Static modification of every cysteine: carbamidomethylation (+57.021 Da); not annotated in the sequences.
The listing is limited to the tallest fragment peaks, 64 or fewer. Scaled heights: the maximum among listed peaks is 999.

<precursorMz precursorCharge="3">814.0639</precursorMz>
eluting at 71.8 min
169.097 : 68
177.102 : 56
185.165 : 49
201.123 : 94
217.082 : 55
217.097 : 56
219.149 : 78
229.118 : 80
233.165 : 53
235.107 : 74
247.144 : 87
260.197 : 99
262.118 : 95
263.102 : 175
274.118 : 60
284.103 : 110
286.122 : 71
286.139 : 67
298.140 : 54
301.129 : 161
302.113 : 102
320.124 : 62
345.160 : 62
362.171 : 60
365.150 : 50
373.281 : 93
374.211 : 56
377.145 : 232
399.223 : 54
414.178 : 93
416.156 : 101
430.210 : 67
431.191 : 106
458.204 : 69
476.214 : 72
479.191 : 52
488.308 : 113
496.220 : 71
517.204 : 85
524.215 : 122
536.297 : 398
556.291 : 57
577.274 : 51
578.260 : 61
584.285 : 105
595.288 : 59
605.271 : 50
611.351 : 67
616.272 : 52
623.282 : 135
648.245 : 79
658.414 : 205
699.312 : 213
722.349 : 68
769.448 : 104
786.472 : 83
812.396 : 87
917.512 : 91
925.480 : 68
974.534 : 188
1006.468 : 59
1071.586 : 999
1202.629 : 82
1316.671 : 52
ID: GGFDFVVTDWNMPGMQGIDLLK
Estimated confidence: 0.99
Close rivals: none in contention
Precursor mass error: +3.9 ppm
Share of listed intensity explained: 75%
Cleavages seen: 15 of 21
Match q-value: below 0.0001
Order taken from the database: G1-F3, T8-W10, G17-I18, L21-K22
Marked peaks: 201.12 [internal VT] | 217.08 [internal TD] | 219.15 [internal FV-CO] | 229.12 [internal ID] | 235.11 [internal FD-CO] | 247.14 [internal FV] | 260.20 [y2] | 262.12 [b3] | 263.10 [internal FD] | 274.12 [internal DW-CO] | 286.12 [internal MPG] | 286.14 [internal GID] | 301.13 [internal WN] | 302.11 [internal DW] | 320.12 [internal GFD] | 362.17 [internal DFV] | 373.28 [y3] | 377.15 [b4] | 399.22 [internal GIDL] | 414.18 [internal PGMQ] | 416.16 [internal DWN] | 430.21 [internal MQGI] | 488.31 [y4] | 496.22 [a5] | 517.20 [internal TDWN] | 524.22 [b5] | 536.30 [y10²⁺] | 584.29 [internal PGMQGI] | 595.29 [a6] | 605.27 [b6-H2O] | 623.28 [b6] | 658.41 [y6] | 722.35 [b7] | 769.45 [y7-NH3] | 786.47 [y7] | 917.51 [y8] | 974.53 [y9] | 1071.59 [y10] | 1202.63 [y11] | 1316.67 [y12]

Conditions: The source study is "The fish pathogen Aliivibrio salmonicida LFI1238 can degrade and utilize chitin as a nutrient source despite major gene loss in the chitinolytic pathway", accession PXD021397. Material from Aliivibrio salmonicida LFI1238 was analysed. Sample conditions: strain: LFI1238; medium: minimal medium with 1% beta-chitin as sole carbon source; time: mid-exponential phase. Protein cleavage by trypsin. The instrument was Q Exactive, and the fragmentation method was HCD.